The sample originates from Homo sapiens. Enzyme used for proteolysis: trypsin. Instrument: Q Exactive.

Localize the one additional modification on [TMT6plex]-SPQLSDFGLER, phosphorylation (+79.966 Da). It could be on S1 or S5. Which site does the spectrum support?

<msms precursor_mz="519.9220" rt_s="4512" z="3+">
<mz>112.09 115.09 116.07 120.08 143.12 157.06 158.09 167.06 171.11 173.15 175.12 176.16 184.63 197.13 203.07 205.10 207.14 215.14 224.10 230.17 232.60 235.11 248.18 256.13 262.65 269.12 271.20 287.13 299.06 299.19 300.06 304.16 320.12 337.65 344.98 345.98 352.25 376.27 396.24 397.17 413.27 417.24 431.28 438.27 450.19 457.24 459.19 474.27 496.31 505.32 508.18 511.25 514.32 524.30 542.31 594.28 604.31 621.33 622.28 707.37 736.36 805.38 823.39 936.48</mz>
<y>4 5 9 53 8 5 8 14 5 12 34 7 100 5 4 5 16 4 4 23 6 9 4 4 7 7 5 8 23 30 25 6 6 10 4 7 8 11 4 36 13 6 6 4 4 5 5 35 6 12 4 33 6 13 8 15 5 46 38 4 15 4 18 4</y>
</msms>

b1 at 397.17, b3 at 622.28 and y7 at 823.39 will fit S1 but will not fit S5. The answer is S1, corresponding to [TMT6plex]-S[Phospho]PQLSDFGLER.

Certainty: 0.99
Ions assigned:
  175.12 y1
  304.16 y2
  417.24 y3
  474.27 y4
  621.33 y5
  736.36 y6
  823.39 y7
  936.48 y8
  397.17 b1
  622.28 b3
  158.09 y1-NH3
  287.13 y2-NH3
  457.24 y4-NH3
  604.31 y5-NH3
  396.24 b2-H3PO4
  524.30 b3-H3PO4
  594.28 a3
  143.12 internal GL-CO
  171.11 internal GL
  203.07 internal SD
  205.10 internal FG
  320.12 internal DFG
  112.09 R-NH3 immonium
  120.08 F immonium
  230.17 tag ion